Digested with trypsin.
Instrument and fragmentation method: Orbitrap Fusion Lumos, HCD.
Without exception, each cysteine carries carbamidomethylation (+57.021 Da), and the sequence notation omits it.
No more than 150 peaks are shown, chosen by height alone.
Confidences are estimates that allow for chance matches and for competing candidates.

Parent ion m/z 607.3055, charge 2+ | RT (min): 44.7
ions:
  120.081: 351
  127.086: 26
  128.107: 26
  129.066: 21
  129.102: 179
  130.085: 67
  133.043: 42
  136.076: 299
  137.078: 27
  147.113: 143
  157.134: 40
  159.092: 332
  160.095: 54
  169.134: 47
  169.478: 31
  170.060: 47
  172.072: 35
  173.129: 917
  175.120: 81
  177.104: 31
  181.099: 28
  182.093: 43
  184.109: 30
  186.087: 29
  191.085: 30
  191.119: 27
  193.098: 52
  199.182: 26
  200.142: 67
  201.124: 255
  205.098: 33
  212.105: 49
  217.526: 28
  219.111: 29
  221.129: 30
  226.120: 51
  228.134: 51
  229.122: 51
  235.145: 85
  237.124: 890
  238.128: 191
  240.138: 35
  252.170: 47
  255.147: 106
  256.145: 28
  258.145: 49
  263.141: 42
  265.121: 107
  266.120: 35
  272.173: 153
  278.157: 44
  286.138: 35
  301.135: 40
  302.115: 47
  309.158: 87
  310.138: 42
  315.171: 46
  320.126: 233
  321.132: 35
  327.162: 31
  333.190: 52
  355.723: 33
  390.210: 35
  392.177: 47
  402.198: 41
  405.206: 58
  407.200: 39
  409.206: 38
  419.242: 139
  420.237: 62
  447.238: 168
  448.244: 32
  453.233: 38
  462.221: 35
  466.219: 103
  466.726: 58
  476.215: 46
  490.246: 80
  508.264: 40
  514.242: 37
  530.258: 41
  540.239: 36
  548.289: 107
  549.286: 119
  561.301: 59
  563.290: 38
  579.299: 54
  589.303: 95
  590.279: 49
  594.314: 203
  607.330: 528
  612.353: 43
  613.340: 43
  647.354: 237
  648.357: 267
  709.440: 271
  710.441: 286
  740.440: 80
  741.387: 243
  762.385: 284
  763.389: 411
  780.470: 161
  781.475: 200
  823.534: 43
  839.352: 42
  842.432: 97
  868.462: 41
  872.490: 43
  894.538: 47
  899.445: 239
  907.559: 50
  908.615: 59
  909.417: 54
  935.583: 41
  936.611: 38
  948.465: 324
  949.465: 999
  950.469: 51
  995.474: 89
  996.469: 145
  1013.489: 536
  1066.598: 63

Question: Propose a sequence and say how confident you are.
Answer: SINGTFFGGWK [99%]

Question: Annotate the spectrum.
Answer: 120.081 Imm-F | 129.102 y1-18 | 130.085 y1-17 | 147.113 y1 | 159.092 Imm-W | 160.095 Imm-W+i | 173.129 a2 | 201.124 b2 | 315.171 b3 | 333.190 y2 | 390.210 y3 | 447.238 y4 | 448.244 y4+i | 594.314 y5 | 741.387 y6 | 842.432 y7 | 899.445 y8 | 995.474 y9-18 | 996.469 y9-17 | 1013.489 y9